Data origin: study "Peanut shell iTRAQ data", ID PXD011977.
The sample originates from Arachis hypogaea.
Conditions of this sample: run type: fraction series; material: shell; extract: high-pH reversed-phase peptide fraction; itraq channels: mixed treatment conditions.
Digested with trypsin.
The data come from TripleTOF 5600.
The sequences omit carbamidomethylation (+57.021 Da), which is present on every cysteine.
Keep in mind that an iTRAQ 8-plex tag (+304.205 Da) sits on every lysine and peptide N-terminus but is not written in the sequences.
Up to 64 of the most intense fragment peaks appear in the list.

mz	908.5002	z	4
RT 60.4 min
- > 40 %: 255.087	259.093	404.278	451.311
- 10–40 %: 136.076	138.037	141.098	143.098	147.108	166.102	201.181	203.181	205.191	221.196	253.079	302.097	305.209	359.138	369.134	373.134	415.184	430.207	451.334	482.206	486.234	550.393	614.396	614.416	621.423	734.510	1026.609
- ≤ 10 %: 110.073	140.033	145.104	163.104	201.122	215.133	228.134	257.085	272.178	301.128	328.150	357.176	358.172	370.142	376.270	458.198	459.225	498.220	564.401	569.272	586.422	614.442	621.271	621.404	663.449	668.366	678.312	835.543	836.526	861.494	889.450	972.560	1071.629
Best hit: VPIPM[+15.9949]NVYTIDDALSADIAADVYEIGIK
Estimated confidence: highly likely
Modifications: oxidation on M5; Theoretical neutral mass: 3629.9364 Da; Share of listed intensity explained: 33%; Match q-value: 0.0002; Observed mass: 3629.972 Da
Ions assigned: imm(Y) at 136.076, int DDA at 302.097, whole tag at 305.209, int AADV at 357.176, int PM[+15.9949]N at 359.138, b1 at 404.278, int IDDA at 415.184, y1 at 451.311, y2 at 564.401, int PIPM[+15.9949]N at 569.272, a3 at 586.422, b3 at 614.416, int PM[+15.9949]NVY at 621.271, y3 at 621.423, y4 at 734.510, b6 at 972.560, y6 at 1026.609, b7 at 1071.629